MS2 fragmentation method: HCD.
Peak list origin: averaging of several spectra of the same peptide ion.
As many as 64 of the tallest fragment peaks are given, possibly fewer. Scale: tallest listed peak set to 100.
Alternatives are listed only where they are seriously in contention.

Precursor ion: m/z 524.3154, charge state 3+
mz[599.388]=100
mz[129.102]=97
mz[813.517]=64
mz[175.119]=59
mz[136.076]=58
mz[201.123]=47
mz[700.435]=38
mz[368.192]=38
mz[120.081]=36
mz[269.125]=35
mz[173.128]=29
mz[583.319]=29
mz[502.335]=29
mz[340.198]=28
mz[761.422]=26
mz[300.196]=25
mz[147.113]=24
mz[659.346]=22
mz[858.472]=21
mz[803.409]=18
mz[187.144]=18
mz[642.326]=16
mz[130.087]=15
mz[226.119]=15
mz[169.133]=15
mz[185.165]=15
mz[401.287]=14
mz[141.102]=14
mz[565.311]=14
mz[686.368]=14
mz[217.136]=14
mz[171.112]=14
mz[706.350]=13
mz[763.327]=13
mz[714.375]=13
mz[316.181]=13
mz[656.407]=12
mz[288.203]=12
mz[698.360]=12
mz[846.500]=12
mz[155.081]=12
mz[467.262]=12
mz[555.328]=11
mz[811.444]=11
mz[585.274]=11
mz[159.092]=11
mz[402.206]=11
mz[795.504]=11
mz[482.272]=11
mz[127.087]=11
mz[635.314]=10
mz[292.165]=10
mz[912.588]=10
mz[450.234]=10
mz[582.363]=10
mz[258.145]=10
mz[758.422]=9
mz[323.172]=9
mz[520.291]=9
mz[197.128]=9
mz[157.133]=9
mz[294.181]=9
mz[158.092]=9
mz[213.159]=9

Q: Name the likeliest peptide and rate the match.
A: YKPGNVVLTPTILR, near certain

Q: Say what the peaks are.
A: {"y5": 599.388, "y7": 813.517, "y1": 175.119, "imm(Y)": 136.076, "y6": 700.435, "internal PGNV": 368.192, "internal PGN": 269.125, "y4": 502.335, "y5^2": 300.196, "b6": 659.346, "b6-NH3": 642.326, "y3": 401.287, "y2": 288.203, "internal PGNVV": 467.262, "y7-H2O": 795.504, "b2": 292.165, "y8": 912.588, "y5-NH3": 582.363, "b7": 758.422, "y1-NH3": 158.092}

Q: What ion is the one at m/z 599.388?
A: The annotation at m/z 599.388 is y5, which stands for the last 5 residues (PTILR), charge 1+.

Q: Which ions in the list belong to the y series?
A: y1, y2, y3, y4, y5, y6, y7 and y8.